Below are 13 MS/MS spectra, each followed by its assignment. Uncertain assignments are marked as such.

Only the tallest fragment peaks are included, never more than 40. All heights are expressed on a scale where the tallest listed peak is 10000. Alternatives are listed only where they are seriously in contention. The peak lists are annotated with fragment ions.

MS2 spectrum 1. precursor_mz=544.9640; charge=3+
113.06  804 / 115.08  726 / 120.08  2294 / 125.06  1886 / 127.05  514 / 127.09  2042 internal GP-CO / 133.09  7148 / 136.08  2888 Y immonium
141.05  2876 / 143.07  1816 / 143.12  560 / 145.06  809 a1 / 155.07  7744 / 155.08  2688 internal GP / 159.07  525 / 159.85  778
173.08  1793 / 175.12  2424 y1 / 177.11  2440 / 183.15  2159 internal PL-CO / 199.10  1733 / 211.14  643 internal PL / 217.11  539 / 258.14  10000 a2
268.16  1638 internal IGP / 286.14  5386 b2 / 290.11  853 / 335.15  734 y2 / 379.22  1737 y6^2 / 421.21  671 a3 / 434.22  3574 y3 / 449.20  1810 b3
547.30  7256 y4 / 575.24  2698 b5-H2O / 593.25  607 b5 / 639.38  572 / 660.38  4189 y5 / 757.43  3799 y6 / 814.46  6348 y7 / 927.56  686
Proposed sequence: (cam)-DLYSGLIGPLIVC(cam)R
Confidence: 65%
Other possibilities: D(cam)LYSGLIGPLIVC(cam)R (prob. 5%)

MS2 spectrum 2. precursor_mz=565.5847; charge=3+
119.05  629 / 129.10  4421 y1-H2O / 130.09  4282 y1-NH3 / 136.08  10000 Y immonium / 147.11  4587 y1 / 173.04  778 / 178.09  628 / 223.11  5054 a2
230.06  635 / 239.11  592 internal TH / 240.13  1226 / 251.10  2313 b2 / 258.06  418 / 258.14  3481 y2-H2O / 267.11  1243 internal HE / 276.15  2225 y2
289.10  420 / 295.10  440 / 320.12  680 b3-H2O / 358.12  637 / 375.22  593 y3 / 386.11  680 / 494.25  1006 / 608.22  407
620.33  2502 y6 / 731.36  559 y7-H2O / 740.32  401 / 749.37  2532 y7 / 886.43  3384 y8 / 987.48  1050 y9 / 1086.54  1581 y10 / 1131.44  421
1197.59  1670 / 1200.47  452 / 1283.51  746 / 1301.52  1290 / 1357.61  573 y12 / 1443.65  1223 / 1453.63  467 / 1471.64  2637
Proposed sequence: SYSC(cam)Q(-nh3)VTHEGSTVEK
Confidence: 75%

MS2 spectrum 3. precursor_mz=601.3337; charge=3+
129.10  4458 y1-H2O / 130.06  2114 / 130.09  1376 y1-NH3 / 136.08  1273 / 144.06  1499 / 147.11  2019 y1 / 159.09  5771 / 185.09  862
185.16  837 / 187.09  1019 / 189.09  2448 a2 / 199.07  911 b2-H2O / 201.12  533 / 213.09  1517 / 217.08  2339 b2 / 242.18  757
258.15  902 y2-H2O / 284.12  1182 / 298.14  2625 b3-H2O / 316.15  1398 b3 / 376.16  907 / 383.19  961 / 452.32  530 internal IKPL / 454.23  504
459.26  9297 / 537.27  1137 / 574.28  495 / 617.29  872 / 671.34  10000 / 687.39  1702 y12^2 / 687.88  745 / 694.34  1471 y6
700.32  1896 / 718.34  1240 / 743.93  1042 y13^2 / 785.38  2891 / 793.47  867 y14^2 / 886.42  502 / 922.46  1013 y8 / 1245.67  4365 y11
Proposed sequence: DTVIKPLLVEPEGLEK with a sodium ion in place of a proton (+21.982 Da); the site is not settled
Confidence: 40%

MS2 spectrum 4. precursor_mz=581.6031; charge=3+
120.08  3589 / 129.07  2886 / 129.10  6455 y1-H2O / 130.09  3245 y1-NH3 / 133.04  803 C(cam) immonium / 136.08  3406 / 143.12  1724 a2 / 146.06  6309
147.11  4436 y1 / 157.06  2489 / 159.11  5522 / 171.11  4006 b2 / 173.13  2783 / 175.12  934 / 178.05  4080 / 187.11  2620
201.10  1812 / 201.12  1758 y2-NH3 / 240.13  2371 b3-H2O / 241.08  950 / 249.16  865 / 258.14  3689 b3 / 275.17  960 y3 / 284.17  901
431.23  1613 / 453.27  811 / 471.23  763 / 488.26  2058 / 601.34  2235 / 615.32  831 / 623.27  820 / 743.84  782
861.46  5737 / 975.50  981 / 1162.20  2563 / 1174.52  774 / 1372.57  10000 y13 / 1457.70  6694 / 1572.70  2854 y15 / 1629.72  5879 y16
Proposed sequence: LGSLGAAC(cam)EQTQTEGAK and a sodium ion in place of a proton (+21.982 Da), position not fixed by the fragments
Confidence: 40%

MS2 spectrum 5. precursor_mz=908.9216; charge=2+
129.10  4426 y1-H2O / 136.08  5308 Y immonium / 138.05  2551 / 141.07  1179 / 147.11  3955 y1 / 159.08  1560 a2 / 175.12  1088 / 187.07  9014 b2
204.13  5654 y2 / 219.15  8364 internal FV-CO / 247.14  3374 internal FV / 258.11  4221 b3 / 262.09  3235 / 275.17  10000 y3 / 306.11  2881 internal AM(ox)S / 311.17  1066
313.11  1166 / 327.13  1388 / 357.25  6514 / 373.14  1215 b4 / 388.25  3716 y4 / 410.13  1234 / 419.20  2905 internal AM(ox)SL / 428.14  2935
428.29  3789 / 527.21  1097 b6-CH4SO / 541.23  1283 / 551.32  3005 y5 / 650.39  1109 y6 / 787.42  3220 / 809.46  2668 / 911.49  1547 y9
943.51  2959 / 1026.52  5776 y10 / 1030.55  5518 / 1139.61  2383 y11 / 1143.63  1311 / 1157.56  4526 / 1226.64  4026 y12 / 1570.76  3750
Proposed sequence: GEADAM(ox)SLDGGFVYIAGK
Confidence: 99%
Modifications: oxidation on M6; Order not shown by the fragments: G1-E2, A5-M6, G10-F12

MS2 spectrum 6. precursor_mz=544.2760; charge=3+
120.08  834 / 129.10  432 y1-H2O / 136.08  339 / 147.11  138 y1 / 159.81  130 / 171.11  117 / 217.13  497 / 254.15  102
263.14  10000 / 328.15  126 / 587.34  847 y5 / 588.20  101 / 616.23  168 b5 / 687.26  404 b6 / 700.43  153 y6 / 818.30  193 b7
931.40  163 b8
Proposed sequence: M(ox)E(-h2o)EVEAMLLPETLK
Confidence: 15%
Other possibilities: M(ox)EE(-h2o)VEAMLLPETLK (prob. 15%); M(ox)EEVE(-h2o)AMLLPETLK (prob. 15%)

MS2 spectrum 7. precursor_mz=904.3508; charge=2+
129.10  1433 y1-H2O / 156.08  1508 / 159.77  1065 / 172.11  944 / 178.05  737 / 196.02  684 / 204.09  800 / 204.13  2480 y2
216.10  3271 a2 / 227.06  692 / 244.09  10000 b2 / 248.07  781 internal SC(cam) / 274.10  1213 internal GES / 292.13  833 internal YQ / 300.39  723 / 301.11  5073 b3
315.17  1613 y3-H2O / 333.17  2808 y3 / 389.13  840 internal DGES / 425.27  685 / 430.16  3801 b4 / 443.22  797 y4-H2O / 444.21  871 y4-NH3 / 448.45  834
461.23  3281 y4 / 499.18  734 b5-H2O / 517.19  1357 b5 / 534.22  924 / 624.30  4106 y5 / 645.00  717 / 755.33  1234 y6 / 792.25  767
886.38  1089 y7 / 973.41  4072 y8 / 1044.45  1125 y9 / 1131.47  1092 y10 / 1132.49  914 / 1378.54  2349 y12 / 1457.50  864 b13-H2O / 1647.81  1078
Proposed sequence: (cam)-ADGESC(cam)SASMMYQEGK
Confidence: 75%

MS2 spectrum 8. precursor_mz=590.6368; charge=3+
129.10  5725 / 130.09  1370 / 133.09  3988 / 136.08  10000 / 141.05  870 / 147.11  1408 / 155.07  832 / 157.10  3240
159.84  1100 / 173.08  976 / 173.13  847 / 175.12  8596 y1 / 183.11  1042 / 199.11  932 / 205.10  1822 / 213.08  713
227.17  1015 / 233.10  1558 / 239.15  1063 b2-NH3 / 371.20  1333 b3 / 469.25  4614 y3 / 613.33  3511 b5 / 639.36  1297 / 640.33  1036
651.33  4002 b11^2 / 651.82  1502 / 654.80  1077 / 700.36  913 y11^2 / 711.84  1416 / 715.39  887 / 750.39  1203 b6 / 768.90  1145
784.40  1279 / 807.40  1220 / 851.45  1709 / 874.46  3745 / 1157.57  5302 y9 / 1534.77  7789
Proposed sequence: VRDIEHLTSLDFFR + a sodium ion in place of a proton (+21.982 Da) (site open)
Confidence: 40%

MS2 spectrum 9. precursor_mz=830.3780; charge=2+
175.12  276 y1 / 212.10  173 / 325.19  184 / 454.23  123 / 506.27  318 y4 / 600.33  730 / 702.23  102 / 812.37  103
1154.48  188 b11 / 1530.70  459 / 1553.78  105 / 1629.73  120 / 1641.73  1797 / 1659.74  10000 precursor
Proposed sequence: ESSSHHPGIAEFPSR + a sodium ion in place of a proton (+21.982 Da) (site open)
Confidence: 40%

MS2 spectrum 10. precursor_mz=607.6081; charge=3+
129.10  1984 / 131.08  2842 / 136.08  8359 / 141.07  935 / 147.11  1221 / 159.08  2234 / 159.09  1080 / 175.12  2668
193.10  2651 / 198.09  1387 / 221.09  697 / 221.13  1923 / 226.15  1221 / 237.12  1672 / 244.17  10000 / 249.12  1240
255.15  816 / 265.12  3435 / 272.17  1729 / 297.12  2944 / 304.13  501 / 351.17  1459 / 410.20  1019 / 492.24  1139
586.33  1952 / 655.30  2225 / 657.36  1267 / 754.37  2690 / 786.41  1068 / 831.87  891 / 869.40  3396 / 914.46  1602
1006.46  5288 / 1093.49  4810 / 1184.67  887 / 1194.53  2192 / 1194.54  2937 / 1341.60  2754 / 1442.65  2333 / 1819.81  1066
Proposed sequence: no peptide assigned

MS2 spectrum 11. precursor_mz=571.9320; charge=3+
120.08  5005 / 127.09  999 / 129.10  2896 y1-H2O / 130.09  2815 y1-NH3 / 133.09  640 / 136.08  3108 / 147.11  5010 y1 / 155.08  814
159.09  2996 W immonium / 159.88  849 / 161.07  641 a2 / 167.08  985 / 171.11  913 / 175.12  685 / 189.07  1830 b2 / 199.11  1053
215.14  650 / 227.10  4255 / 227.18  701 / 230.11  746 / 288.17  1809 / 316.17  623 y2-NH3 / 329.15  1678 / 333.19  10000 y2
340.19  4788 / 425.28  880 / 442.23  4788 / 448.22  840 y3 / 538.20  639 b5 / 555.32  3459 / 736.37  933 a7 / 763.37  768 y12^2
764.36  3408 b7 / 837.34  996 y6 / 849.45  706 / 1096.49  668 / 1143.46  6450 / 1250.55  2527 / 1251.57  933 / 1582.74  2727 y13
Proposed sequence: MGPTELLIEMEDWK, carrying a sodium ion in place of a proton (+21.982 Da) at an undetermined site
Confidence: 90%

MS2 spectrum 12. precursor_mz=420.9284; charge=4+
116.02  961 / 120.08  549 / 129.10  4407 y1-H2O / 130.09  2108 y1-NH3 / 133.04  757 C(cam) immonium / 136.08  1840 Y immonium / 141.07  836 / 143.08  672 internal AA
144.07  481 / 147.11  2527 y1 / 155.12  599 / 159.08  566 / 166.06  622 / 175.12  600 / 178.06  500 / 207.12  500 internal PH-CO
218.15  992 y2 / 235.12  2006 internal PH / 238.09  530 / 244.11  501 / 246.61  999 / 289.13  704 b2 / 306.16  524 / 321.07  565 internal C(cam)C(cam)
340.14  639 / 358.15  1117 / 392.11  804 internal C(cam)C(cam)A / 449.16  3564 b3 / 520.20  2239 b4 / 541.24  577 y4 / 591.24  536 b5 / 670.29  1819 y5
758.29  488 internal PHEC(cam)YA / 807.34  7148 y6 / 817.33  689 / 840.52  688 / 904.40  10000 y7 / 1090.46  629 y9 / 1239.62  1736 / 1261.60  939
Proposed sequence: KC(cam)C(cam)AAADPHEC(cam)YAK
Confidence: 99%
Modifications: carbamidomethylation on C2, carbamidomethylation on C3 and carbamidomethylation on C11; Order not shown by the fragments: K1-C2, A6-D7, C11-Y12

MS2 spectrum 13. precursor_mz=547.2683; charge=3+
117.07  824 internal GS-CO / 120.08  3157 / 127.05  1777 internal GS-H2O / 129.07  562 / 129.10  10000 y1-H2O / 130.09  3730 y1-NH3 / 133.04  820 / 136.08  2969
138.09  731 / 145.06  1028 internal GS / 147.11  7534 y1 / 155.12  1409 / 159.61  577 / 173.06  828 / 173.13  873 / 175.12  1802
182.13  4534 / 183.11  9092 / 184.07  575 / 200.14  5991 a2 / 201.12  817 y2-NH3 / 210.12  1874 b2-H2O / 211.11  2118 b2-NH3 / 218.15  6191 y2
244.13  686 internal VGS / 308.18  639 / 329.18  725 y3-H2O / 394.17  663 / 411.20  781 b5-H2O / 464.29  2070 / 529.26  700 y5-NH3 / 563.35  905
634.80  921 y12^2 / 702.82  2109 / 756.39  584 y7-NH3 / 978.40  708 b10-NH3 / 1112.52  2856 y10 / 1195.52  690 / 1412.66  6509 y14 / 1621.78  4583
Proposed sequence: QVGSGVTTDQVQAEAK plus a sodium ion in place of a proton (+21.982 Da), site not determined
Confidence: 40%

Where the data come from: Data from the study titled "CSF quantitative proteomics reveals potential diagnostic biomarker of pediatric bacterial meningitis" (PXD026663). This sample is of Homo sapiens origin. Digestion was done with trypsin. Instrument for these spectra: Q Exactive. Fragment peaks have been charge-reduced to 1+ wherever their charge could be determined.